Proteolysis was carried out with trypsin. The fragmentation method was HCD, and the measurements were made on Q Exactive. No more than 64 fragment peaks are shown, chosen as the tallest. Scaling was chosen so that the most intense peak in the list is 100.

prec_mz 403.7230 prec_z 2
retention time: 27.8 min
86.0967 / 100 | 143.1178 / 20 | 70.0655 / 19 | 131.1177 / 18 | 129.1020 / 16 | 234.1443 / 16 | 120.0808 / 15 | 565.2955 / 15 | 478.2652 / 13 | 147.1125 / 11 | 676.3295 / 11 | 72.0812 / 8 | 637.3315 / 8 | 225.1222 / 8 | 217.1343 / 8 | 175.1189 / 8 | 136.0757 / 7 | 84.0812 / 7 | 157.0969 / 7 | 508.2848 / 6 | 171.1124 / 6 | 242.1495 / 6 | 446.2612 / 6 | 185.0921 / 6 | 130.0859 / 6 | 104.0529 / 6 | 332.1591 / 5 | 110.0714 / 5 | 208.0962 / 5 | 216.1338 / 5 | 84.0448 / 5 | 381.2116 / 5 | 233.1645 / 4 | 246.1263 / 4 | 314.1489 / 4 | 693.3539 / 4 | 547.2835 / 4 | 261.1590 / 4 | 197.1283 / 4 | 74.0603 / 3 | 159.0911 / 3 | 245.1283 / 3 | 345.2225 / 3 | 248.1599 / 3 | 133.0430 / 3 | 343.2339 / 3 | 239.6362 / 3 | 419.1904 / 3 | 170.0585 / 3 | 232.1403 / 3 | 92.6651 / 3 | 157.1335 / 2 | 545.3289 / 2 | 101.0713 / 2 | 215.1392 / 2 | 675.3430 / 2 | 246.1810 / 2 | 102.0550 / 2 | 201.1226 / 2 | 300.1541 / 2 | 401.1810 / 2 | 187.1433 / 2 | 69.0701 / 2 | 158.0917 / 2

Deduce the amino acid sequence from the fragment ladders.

Since the precursor at m/z 403.7230 has charge 2+, its neutral mass is 805.431 Da.

y ions in order from the C-terminus, measured from water plus a proton (19.018):
y1 147.1125: +128.0947 = K
y2 234.1443: +87.0318 = S
y3 381.2116: +147.0673 = F
y4 478.2652: +97.0536 = P
y5 565.2955: +87.0303 = S
y6 693.3539: +128.0584 = Q
Difference between MH+ and the last y ion: 113.08 = L/I

We match the spectrum to LQSPFSK, calculated mass 805.433 Da. The steps do not tell L from I, so the letters chosen there are not shown by the ladders.

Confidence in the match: very strong, 99%
Peaks accounted for: imm. L/I = 86.10 | imm. P = 70.07 | y1-H2O = 129.10 | y2 = 234.14 | imm. F = 120.08 | y5 = 565.30 | y4 = 478.27 | y1 = 147.11 | y6-NH3 = 676.33 | b2-NH3 = 225.12 | internal PF-CO = 217.13 | imm. K-NH3 = 84.08 | internal SP-CO = 157.10 | b2 = 242.15 | internal SP = 185.09 | y1-NH3 = 130.09 | internal SPF = 332.16 | y2-H2O = 216.13 | imm. Q-NH3 = 84.04 | y3 = 381.21 | internal SPF-H2O = 314.15 | y6 = 693.35 | y5-H2O = 547.28 | internal PF = 245.13 | y4²⁺ = 239.64 | internal SPFS = 419.19 | imm. Q = 101.07 | y6-H2O = 675.34